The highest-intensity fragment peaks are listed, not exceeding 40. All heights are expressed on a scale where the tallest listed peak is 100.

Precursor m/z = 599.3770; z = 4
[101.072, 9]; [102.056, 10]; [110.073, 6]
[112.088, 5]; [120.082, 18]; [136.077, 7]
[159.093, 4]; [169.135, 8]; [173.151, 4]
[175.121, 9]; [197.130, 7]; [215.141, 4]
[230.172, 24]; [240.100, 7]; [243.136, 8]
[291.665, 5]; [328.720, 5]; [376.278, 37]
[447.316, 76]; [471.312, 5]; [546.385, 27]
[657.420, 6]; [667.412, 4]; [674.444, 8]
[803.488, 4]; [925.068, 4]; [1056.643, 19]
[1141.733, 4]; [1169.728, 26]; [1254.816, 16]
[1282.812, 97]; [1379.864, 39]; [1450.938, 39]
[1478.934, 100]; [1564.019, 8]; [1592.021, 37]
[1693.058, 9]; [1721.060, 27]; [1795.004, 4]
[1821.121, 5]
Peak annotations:
| m/z | ion |
|---|---|
| 376.278 | y1 |
| 447.316 | y2 |
| 546.385 | y3 |
| 674.444 | y4 |
| 803.488 | y5 |
| 471.312 | b6(2+) |
| 1056.643 | b7 |
| 1169.728 | b8 |
| 1282.812 | b9 |
| 1379.864 | b10 |
| 1478.934 | b11 |
| 1592.021 | b12 |
| 1721.060 | b13 |
| 925.068 | b14(2+) |
| 657.420 | y4-17 |
| 1141.733 | a8 |
| 1254.816 | a9 |
| 1450.938 | a11 |
| 1564.019 | a12 |
| 1693.058 | a13 |
| 169.135 | PV-28 internal |
| 197.130 | PV internal |
| 215.141 | LE-28 internal |
| 243.136 | LE internal |
| 101.072 | immonium Q |
| 102.056 | immonium E |
| 112.088 | immonium R-17 |
| 230.172 | intact tag |
Leading candidate: K[TMT6plex]ISNIRDLLPVLEQVAK[TMT6plex]
Conf.: high
Also possible: [TMT6plex]-KISNIRDLLPVLEQVAK[TMT6plex], very low
Precursor error: +0.6 ppm
Explained intensity: 90%
From protein: Chaperonin GroEL (groEL, Q0KDR7)
Location: 226-242
Organism: Cupriavidus necator
Order not shown by the fragments: K1-R6

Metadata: The sample originates from Cupriavidus necator H16. Sample details: strain: H16; material: cells. Peptides were produced with trypsin as the protease. Mass spectrometer used: Q Exactive. These are deconvoluted peaks, so an ion of higher charge, the precursor included, can appear at its 1+ m/z.